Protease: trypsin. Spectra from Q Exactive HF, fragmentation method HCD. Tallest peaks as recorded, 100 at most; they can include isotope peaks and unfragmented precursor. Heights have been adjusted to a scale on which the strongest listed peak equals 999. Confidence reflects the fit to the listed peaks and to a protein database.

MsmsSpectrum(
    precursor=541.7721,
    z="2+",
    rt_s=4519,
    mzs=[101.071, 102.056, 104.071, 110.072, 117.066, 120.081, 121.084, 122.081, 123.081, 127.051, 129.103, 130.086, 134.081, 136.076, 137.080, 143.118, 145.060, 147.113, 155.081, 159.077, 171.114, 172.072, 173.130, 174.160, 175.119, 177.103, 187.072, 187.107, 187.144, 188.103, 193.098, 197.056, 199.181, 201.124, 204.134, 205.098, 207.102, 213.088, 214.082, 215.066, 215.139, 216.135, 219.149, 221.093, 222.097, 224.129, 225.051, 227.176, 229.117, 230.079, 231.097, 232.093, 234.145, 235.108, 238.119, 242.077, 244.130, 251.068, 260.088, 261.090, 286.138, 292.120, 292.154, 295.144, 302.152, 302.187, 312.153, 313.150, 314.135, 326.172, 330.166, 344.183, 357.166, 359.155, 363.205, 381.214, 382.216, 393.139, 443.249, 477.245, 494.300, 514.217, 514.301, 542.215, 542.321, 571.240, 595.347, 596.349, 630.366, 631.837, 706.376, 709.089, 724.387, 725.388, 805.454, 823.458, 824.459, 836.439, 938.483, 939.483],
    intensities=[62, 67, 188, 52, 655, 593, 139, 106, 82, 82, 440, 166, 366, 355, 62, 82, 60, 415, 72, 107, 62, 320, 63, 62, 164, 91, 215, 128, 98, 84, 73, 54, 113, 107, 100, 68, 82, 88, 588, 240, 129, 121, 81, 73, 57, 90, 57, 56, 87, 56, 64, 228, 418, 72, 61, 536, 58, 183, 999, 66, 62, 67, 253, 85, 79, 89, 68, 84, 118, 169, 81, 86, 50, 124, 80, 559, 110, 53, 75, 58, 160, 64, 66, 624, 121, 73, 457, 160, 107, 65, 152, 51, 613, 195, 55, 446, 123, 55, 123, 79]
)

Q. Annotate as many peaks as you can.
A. y1 +K (147.113), y2 +S (234.145), y3 +F (381.214), y4 +I (494.300), y5 +T (595.347), y6 +E (724.387), y7 +V (823.458), y8 +D (938.483), b1 +[+57.0215]-S (145.060), b2 +D (260.088), b3 +V (359.155), y1-H2O (129.103), y1-NH3 (130.086), y2-H2O (216.135), y3-H2O (363.205), y6-H2O (706.376), y7-H2O (805.454), b2-H2O (242.077), b5-H2O (571.240), a1 (117.066), a2 (232.093), internal TI-CO (187.144), internal VE-CO (201.124), internal ET-H2O (213.088), internal TI (215.139), internal VE (229.117), internal ET (231.097), internal FS (235.108), internal VET-H2O (312.153), internal ETI-H2O (326.172), internal VET (330.166), internal ETI (344.183), internal VETI (443.249), Imm-E (102.056), Imm-F (120.081), Imm-F 13C (121.084), b2 13C (261.090), y3 13C (382.216), y5 13C (596.349), y6 13C (725.388), y7 13C (824.459), y8 13C (939.483)

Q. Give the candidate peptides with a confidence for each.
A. [+57.0215]-SDVETIFSK (90%)